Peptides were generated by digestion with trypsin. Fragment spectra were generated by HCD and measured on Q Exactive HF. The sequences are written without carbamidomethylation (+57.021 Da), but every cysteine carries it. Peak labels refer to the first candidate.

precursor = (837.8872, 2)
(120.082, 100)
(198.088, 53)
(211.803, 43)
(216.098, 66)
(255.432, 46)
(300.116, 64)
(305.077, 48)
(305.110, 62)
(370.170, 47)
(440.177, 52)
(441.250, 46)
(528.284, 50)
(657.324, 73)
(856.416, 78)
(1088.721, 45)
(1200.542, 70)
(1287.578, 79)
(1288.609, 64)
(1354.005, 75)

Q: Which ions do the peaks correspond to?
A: 441.250 y3+ +FFK, 528.284 y4+ +S, 657.324 y5+ +E, 856.416 y7+ +AQ, 1200.542 y10+ +SEQ, 1287.578 y11+ +S, 216.098 b2+ +QS, 198.088 b2-H2O+, 300.116 b3-NH3+, 370.170 b4-H2O+, 120.082 Imm-F

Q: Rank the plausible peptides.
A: QSTASSEQAQESFFK
Conf.: almost certain, 99%